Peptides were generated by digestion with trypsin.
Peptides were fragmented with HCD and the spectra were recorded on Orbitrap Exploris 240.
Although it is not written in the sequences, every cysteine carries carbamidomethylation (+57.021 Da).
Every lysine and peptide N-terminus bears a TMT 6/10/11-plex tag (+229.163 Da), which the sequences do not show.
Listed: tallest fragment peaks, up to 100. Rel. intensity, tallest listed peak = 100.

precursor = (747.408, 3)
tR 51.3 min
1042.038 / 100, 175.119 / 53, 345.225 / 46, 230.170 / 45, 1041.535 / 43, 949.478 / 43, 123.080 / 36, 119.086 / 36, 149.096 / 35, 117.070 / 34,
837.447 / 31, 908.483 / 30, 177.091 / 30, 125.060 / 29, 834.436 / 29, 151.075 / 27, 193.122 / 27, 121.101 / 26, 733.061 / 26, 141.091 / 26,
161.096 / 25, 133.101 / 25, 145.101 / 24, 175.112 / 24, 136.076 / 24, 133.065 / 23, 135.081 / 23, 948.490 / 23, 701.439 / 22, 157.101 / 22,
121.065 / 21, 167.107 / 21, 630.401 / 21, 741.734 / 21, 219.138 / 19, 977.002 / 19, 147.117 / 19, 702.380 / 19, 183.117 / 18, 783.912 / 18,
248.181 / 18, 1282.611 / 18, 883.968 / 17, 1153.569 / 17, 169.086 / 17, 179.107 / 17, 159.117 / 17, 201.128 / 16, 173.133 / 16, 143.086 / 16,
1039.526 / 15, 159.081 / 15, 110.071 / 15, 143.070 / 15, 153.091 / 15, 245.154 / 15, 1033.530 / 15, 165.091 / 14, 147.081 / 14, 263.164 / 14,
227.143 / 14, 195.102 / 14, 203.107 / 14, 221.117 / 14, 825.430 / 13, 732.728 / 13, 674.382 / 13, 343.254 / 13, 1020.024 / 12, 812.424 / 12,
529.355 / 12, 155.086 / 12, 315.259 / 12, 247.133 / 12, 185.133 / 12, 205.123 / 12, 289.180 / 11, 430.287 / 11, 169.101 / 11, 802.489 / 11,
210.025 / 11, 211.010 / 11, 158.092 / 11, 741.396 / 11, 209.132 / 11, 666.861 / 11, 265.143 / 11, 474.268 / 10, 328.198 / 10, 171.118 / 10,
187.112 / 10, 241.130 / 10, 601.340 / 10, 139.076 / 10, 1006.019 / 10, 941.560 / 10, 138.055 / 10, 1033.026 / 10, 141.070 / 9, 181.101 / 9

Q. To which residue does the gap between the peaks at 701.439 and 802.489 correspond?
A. The match is threonine (T): gap 101.050, residue mass 101.048.

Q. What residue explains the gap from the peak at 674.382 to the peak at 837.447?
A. The gap equals 163.065 and corresponds to tyrosine (Y), which has a residue mass of 163.063.

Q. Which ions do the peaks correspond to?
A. {"y1 +R": 175.119, "y3 +GI": 345.225, "y4 +E": 474.268, "y6 +TV": 674.382, "y7 +Y": 837.447, "y8 +A": 908.483, "y9 +M": 1039.526, "y10 +N": 1153.569, "y11 +E": 1282.611, "y17++": 949.478, "b1 +L": 343.254, "b2 +S": 430.287, "b3 +V": 529.355, "b4 +T": 630.401, "b5 +A": 701.439, "b6 +T": 802.489, "b9++ +REN": 601.340, "b10++ +M": 666.861, "b11++ +A": 702.380, "b12++ +Y": 783.912, "b13++ +T": 834.436, "b14++ +V": 883.968, "b15++ +E": 948.490, "b16++ +G": 977.002, "y1-NH3": 158.092, "y3-NH3": 328.198, "b7-NH3": 941.560, "b13-H2O++": 825.430, "a1": 315.259, "precursor-H2O+++": 741.396, "precursor-NH3+++": 741.734, "Y immonium": 136.076, "intact tag": 230.170}

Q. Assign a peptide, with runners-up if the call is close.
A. LSVTATRENMAYTVEGIR
Reliability: very strong, 99%

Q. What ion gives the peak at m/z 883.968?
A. The ion b14++ accounts for m/z 883.968: the first 14 residues (LSVTATRENMAYTV), charge 2+.